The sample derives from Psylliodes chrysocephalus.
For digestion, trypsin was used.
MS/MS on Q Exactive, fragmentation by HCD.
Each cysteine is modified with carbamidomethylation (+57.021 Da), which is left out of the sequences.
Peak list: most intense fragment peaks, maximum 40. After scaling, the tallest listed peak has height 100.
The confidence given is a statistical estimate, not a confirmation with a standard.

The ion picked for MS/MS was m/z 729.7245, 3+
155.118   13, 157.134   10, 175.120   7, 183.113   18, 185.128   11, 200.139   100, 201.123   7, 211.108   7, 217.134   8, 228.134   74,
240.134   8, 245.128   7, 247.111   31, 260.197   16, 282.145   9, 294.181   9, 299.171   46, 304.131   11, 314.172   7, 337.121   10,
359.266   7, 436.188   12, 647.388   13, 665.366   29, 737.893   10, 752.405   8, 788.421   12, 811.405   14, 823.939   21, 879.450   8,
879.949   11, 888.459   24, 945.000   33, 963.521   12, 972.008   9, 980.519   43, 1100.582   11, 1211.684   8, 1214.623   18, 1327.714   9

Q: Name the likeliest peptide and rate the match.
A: NLALEATFINHNFSQQVLK
Match probability: 99%

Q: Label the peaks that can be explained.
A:
ion	m/z
y2	260.197
y3	359.266
y8	963.521
y9	1100.582
y10	1214.623
y11	1327.714
y12^2	737.893
y13^2	788.421
y14^2	823.939
y15^2	888.459
y16^2	945.000
y17^2	980.519
b2	228.134
b3	299.171
y15-H2O^2	879.450
y15-NH3^2	879.949
y17-NH3^2	972.008
b2-NH3	211.108
b3-NH3	282.145
a2	200.139
int(LA-CO)	157.134
int(LA)	185.128
int(ALE)	314.172

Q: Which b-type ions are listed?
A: b2 and b3.

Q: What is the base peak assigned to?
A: The ion a2 accounts for m/z 200.139: the first 2 residues (NL), charge 1+, minus CO.

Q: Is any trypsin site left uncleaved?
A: Missed cleavages: none.